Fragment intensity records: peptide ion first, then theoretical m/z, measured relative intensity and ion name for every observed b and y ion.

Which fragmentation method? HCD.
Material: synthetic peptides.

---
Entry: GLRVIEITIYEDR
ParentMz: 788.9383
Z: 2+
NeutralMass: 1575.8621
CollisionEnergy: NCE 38
mz_values: [171.113, 175.119, 290.146, 327.214, 582.252, 668.409, 703.886, 781.493, 796.384, 882.541, 909.468, 995.625, 1038.510, 1151.594, 1250.663, 1287.731, 1402.758]
intensity_values: [24, 100, 35, 19, 10, 19, 3, 4, 11, 17, 19, 12, 18, 24, 16, 4, 12]
annotation: ["b2", "y1", "y2", "b3", "y4", "b6", "y11 2+", "b7", "y6", "b8", "y7", "b9", "y8", "y9", "y10", "b11", "b12"]

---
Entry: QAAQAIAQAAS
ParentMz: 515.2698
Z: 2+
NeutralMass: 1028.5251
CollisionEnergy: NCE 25
mz_values: [106.050, 177.087, 200.103, 248.124, 271.140, 376.183, 399.199, 447.220, 470.236, 583.320, 654.357, 782.416, 853.453]
intensity_values: [36, 69, 82, 17, 58, 9, 16, 28, 35, 100, 45, 57, 32]
annotation: ["y1", "y2", "b2", "y3", "b3", "y4", "b4", "y5", "b5", "b6", "b7", "b8", "b9"]

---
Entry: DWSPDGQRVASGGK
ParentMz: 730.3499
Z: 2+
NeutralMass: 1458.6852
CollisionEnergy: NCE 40
mz_values: [147.113, 204.134, 261.156, 302.114, 348.188, 389.146, 419.225, 430.241, 487.754, 518.293, 536.281, 579.797, 672.836, 674.394, 802.453, 859.474, 942.406, 974.501, 1041.475, 1071.554, 1158.586]
intensity_values: [33, 35, 32, 81, 39, 8, 19, 37, 7, 11, 56, 27, 2, 10, 4, 100, 6, 32, 2, 87, 29]
annotation: ["y1", "y2", "y3", "b2", "y4", "b3", "y5", "y9 2+", "y10 2+", "y6", "y11 2+", "y12 2+", "y13 2+", "y7", "y8", "y9", "b8", "y10", "b9", "y11", "y12"]

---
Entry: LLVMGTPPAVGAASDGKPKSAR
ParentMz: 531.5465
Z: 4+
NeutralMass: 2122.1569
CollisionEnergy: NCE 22
mz_values: [175.119, 227.175, 326.244, 339.521, 372.230, 382.207, 415.230, 429.743, 457.284, 471.260, 473.259, 503.611, 508.778, 537.293, 544.296, 556.301, 558.336, 572.807, 599.981, 615.353, 622.341, 633.004, 657.860, 670.698, 706.386, 712.406, 754.913, 805.436, 833.947, 880.496, 899.467]
intensity_values: [1, 56, 23, 1, 2, 6, 9, 1, 4, 2, 5, 100, 9, 12, 9, 22, 1, 38, 34, 7, 10, 33, 6, 2, 14, 1, 39, 2, 22, 6, 2]
annotation: ["y1", "b2", "b3", "y10 3+", "y7 2+", "y12 3+", "y13 3+", "y8 2+", "b4", "y15 3+", "y9 2+", "y16 3+", "y10 2+", "y17 3+", "y11 2+", "y18 3+", "y5", "y12 2+", "y19 3+", "b6", "y13 2+", "y20 3+", "y14 2+", "y21 3+", "y15 2+", "b7", "y16 2+", "y17 2+", "y18 2+", "b9", "y19 2+"]

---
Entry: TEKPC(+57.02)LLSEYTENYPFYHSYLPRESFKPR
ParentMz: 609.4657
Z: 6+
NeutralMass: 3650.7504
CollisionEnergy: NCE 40
mz_values: [175.119, 231.098, 255.141, 272.172, 308.642, 359.193, 365.184, 400.267, 421.726, 465.242, 506.272, 508.785, 560.627, 565.327, 609.649, 616.276, 634.367, 642.000, 646.859, 690.375, 696.355, 729.360, 758.905, 763.410, 840.436, 842.444, 908.434, 913.970, 919.511, 929.476, 962.497, 1016.564, 1058.519]
intensity_values: [37, 41, 18, 23, 3, 4, 8, 5, 4, 3, 27, 19, 10, 11, 9, 9, 15, 37, 25, 100, 6, 24, 73, 11, 56, 13, 3, 37, 3, 5, 49, 5, 9]
annotation: ["y1", "b2", "y6 3+", "y2", "b5 2+", "b3", "b6 2+", "y3", "b7 2+", "b8 2+", "y12 3+", "y8 2+", "y13 3+", "y9 2+", "y14 3+", "b5", "y5", "y15 3+", "y10 2+", "y11 2+", "y16 3+", "b6", "y12 2+", "y6", "y13 2+", "b7", "y21 3+", "y14 2+", "y7", "b8", "y15 2+", "y8", "b9"]

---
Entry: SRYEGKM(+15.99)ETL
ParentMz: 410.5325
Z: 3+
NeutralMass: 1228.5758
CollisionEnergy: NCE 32
mz_values: [132.102, 233.150, 244.140, 268.627, 361.185, 407.204, 434.703, 499.224, 536.246, 593.268, 721.363]
intensity_values: [80, 12, 62, 9, 11, 58, 14, 14, 63, 53, 100]
annotation: ["y1", "y2", "b2", "b4 2+", "b6 2+", "b3", "b7 2+", "b8 2+", "b4", "b5", "b6"]

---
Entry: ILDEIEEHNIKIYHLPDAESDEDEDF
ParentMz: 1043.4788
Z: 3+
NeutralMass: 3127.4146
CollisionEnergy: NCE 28
mz_values: [166.086, 227.175, 281.113, 342.202, 410.156, 471.245, 584.329, 713.372, 805.925, 842.414, 874.454, 930.996, 979.473, 1037.036, 1072.555, 1093.516, 1137.076, 1180.592, 1206.600, 1238.106, 1268.444, 1302.627, 1329.596, 1334.695, 1360.140, 1424.662, 1451.630, 1747.901, 1860.985]
intensity_values: [97, 53, 100, 30, 5, 49, 8, 10, 4, 5, 19, 32, 14, 13, 8, 17, 12, 11, 21, 23, 17, 7, 5, 6, 20, 7, 9, 5, 4]
annotation: ["y1", "b2", "y2", "b3", "y3", "b4", "b5", "b6", "b13 2+", "b7", "b14 2+", "b15 2+", "b8", "b17 2+", "b18 2+", "b9", "b19 2+", "b20 2+", "b10", "b21 2+", "y11", "b22 2+", "y22 2+", "b11", "b23 2+", "b24 2+", "y24 2+", "b14", "b15"]

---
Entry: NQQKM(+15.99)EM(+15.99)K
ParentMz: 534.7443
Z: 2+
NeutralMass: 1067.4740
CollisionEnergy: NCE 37
mz_values: [147.113, 243.109, 294.148, 349.664, 371.167, 413.694, 423.191, 477.723, 499.262, 570.226, 646.298, 698.321, 775.340, 826.380, 954.438]
intensity_values: [69, 100, 76, 4, 35, 11, 22, 11, 7, 45, 14, 25, 15, 26, 4]
annotation: ["y1", "b2", "y2", "y5 2+", "b3", "y6 2+", "y3", "y7 2+", "b4", "y4", "b5", "y5", "b6", "y6", "y7"]